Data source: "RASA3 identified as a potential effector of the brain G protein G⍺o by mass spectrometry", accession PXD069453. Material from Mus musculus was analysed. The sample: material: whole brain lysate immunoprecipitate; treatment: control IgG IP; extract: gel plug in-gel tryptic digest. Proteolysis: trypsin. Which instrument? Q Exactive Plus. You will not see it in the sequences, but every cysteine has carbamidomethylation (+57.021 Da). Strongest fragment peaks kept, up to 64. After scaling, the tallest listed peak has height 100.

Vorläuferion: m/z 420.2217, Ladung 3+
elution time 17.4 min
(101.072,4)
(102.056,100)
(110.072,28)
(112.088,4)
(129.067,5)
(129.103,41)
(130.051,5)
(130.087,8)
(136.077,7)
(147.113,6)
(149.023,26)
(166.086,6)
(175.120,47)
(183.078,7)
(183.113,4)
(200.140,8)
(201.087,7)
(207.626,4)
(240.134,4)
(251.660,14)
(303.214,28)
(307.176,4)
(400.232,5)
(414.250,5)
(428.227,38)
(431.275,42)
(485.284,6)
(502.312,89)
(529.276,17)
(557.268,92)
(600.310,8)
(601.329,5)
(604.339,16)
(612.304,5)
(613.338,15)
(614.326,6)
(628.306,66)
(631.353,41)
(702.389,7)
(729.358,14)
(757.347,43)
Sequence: ARAEEAEAQKR
How sure: high, 99%
Modified residues: none
Chemical formula: C50H87N19O19
Theoretical neutral mass: 1257.6426 Da
Matched intensity: 80%
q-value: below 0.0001
Protein's organism: Mus musculus
Precursor neutral mass: 1257.643 Da
Order taken from the database: A1-E4
Interpreted peaks: 101.072 [imm(Q)], 102.056 [imm(E)], 112.088 [imm(R-NH3)], 175.120 [y(1)], 183.078 [internal AE-H2O], 201.087 [internal AE], 207.626 [y(3)-NH3²⁺], 251.660 [y(4)²⁺], 303.214 [y(2)], 307.176 [y(5)-H2O²⁺], 400.232 [a(4)], 414.250 [y(3)-NH3], 428.227 [b(4)], 431.275 [y(3)], 485.284 [y(4)-NH3], 502.312 [y(4)], 529.276 [a(5)], 557.268 [b(5)], 600.310 [a(6)], 613.338 [y(5)-H2O], 614.326 [y(5)-NH3], 628.306 [b(6)], 631.353 [y(5)], 702.389 [y(6)], 729.358 [a(7)], 757.347 [b(7)]